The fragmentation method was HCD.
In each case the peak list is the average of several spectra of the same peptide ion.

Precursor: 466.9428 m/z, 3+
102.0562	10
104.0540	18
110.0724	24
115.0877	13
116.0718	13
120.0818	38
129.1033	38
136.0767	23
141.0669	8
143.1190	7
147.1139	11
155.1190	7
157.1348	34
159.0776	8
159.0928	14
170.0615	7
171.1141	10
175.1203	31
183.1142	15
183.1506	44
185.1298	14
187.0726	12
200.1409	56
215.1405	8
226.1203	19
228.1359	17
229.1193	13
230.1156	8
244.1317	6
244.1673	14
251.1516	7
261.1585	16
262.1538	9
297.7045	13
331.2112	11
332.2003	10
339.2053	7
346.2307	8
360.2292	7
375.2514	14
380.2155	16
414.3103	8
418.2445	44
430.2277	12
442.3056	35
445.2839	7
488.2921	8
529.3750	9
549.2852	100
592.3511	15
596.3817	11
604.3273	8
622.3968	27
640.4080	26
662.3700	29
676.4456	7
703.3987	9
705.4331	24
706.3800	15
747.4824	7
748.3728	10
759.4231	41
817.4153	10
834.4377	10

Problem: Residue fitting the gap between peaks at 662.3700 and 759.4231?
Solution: Delta = 97.0531; match: proline (P) (residue mass 97.0528).

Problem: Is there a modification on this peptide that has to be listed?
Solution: No modification to report.

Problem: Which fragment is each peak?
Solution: {"175.1203": "y1", "331.2112": "y3", "418.2445": "y4", "549.2852": "y5", "662.3700": "y6", "759.4231": "y7", "380.2155": "y7^2", "442.3056": "b4", "640.4080": "b6", "622.3968": "b6-H2O", "360.2292": "b7-H2O^2", "414.3103": "a4", "226.1203": "SGV-H2O internal", "244.1317": "SGV internal", "104.0540": "Imm-M"}

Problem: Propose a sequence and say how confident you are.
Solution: KISLPTPIMSGVR - 0.99

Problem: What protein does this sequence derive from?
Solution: Ribonucleoside-diphosphate reductase 1 subunit alpha (nrdA, P00452), residues 204 to 216.

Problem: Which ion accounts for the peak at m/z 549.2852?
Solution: The ion observed at m/z 549.2852 is y5. It represents the last 5 residues (MSGVR), charge 1+.

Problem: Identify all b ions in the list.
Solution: b4 and b6.